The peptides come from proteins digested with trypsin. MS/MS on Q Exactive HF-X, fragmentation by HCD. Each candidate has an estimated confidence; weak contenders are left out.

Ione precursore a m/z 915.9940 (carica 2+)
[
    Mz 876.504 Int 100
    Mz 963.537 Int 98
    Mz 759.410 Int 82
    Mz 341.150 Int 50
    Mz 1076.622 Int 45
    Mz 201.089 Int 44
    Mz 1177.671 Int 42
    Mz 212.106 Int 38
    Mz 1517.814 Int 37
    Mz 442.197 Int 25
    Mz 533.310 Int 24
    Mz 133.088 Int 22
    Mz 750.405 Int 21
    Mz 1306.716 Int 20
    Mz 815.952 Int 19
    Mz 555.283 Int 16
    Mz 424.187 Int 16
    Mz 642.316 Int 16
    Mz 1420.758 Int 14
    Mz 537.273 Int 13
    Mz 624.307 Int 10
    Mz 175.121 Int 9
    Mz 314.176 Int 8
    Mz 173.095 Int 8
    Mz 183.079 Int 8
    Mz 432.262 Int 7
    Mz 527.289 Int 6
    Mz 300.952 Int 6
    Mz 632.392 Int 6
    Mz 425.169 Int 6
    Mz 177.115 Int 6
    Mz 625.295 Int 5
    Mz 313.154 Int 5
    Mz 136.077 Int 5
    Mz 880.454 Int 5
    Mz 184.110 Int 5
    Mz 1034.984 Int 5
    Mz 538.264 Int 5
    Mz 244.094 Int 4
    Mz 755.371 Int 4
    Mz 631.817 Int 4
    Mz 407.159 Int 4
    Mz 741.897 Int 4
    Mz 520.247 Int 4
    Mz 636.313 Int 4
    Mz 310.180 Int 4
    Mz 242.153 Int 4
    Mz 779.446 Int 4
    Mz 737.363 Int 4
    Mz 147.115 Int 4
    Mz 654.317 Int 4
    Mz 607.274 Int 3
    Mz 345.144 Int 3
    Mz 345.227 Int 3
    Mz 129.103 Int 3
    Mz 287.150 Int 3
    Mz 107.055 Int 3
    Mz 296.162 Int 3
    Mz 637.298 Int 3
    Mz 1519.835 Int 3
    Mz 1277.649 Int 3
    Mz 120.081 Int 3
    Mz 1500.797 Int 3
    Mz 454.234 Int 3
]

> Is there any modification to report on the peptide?
No.

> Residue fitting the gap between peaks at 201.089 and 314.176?
gap=113.087; residue=leucine or isoleucine (L/I); residue mass=113.084

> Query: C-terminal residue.
Arginine, written R.

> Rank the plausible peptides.
- EALPNETLSPFVTSGIR (prob. 99%)

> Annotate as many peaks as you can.
mz,ion
876.504,y8+
963.537,y9+
759.410,y14++
341.150,internal PNE
1076.622,y10+
201.089,b2+
1177.671,y11+
212.106,internal PN
1517.814,y14+
442.197,internal PNET
533.310,y5+
750.405,y14-H2O++
1306.716,y12+
815.952,y15++
555.283,internal PNETL
642.316,internal PNETLS
1420.758,y13+
175.121,y1+
314.176,b3+
173.095,a2+
183.079,b2-H2O+
432.262,y4+
184.110,internal PN-CO
244.094,internal NE
755.371,b7+
779.446,y7+
654.317,b6+
345.144,internal NET
345.227,y3+
296.162,b3-H2O+
120.081,immonium F
1500.797,y14-NH3+
454.234,internal LPNE

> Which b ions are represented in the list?
b2, b3, b6 and b7.